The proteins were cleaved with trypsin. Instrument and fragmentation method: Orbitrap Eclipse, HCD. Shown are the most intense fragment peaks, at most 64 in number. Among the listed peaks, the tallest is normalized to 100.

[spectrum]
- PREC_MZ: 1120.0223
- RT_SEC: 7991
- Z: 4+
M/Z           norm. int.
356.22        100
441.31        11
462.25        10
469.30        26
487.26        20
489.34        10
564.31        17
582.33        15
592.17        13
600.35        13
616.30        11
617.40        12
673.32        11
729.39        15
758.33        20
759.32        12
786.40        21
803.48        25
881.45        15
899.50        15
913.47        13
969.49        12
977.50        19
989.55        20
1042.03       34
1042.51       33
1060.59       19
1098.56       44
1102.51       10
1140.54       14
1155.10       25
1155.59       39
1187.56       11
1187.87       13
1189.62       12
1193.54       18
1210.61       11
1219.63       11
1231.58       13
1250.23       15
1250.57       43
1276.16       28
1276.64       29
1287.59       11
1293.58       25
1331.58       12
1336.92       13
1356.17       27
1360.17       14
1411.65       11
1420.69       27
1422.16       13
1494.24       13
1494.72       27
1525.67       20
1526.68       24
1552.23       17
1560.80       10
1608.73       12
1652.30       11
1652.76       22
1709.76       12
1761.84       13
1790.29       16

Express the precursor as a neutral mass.
The expression (m/z − 1.00728) × 4 evaluates to 4476.060 Da.

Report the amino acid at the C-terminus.
K (lysine).

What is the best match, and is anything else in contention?
LLEIMEGLC(+57.02)DSNDFEC(+57.02)NQLLEQHEEQLEAWWQTLKK - 99%

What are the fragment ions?
* 356.22 = b3
* 441.31 = a4
* 469.30 = b4
* 487.26 = int(LEIM)
* 489.34 = y4
* 582.33 = b5-H2O
* 600.35 = b5
* 617.40 = y5
* 729.39 = b6
* 786.40 = b7
* 803.48 = y6
* 899.50 = b8
* 913.47 = y14(2+)
* 977.50 = y15(2+)
* 989.55 = y7
* 1042.03 = y16(2+)
* 1060.59 = y8
* 1098.56 = y17(2+)
* 1155.10 = y18(2+)
* 1189.62 = y9
* 1193.54 = y28(3+)
* 1210.61 = y19-NH3(2+)
* 1250.23 = y30(3+)
* 1250.57 = y30(3+) isotope
* 1276.16 = y20(2+)
* 1336.92 = y32(3+)
* 1356.17 = y21(2+)
* 1411.65 = y22-H2O(2+)
* 1420.69 = y22(2+)
* 1494.24 = y23(2+)
* 1608.73 = y25(2+)
* 1652.30 = y26(2+)
* 1709.76 = y27(2+)

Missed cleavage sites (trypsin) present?
1; cleavage was missed after K35.